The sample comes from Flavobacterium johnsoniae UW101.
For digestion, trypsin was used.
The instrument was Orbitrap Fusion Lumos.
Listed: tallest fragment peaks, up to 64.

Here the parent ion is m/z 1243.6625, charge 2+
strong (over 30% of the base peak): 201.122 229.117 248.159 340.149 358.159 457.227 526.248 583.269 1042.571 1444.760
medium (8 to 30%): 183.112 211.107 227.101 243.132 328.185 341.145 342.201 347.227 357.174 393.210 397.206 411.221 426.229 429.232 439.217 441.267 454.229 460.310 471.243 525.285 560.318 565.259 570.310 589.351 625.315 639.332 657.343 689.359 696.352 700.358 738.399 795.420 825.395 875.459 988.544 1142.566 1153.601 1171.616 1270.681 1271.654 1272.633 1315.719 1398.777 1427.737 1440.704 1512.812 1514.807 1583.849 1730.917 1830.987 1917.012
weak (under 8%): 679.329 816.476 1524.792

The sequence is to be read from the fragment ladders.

Neutral precursor mass: 2485.310 Da, from m/z 1243.6625 at charge 2+.

y ladder as read from the C-terminus, with water plus a proton (19.018) as the base:
y2 248.159: +229.141 = perhaps K + T (order unknown)
y3 347.227: +99.068 = V
y4 460.310: +113.083 = L/I
y5 589.351: +129.041 = E
y7 816.476: +227.125 = perhaps A + R, or L/I + N, or Q + V (order unknown)
y9 1042.571: +226.095 = perhaps E + P (order unknown)
y10 1171.616: +129.045 = a gap consistent with E
y11 1270.681: +99.065 = V
y12 1398.777: +128.096 = K
y13 1512.812: +114.035 = N
y14 1583.849: +71.037 = A
y15 1730.917: +147.068 = F
y? 1917.012: +186.095 = perhaps W, or S + V (order unknown)
From the last y ion up to MH+: 569.31 = unidentified residues

We read the b series from the N-terminus, starting from a proton (1.007):
b2 229.117: +228.110 = perhaps D + L/I, or E + V, or M + P (order unknown)
b3 358.159: +129.042 = E
b4 457.227: +99.068 = V
b5 570.310: +113.083 = L/I
b6 657.343: +87.033 = S
b? 1315.719: +658.376 = unidentified residues
b? 1444.760: +129.041 = a gap consistent with E

Joining the ladders at b 657.343 and y 1730.917: 99.07 = V

These steps get as far as <228.110>EVLSVFANKV<129.041><226.095><227.125>ELV<229.141>, leaving the gaps open. Each L may be isoleucine.

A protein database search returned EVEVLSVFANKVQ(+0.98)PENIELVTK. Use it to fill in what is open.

EV accounts for the 228.110 gap (calc. 228.111).
Q(+0.98) accounts for the 129.041 gap (calc. 129.043).
PE accounts for the 226.095 gap (calc. 226.095).
NI accounts for the 227.125 gap (calc. 227.127).
TK accounts for the 229.141 gap (calc. 229.143).
Total: 2485.332 Da calculated, 2485.310 Da from the precursor.

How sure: almost certain
Explained peaks:
mz,ion
248.159,y2
347.227,y3
460.310,y4
589.351,y5
816.476,y7
1042.571,y9
1171.616,y10
1270.681,y11
1398.777,y12
1512.812,y13
1583.849,y14
1730.917,y15
1917.012,y17
229.117,b2
358.159,b3
457.227,b4
570.310,b5
657.343,b6
1315.719,b12
1444.760,b13
1153.601,y10-H2O
211.107,b2-H2O
340.149,b3-H2O
439.217,b4-H2O
639.332,b6-H2O
738.399,b7-H2O
1427.737,b13-NH3
1524.792,b14-NH3
201.122,a2
429.232,a4
227.101,internal Q(+0.98)P
243.132,internal IE
328.185,internal VEV
341.145,internal PEN
342.201,internal EVL
357.174,internal ENI
441.267,internal VEVL
454.229,internal PENI
583.269,internal PENIE
696.352,internal PENIEL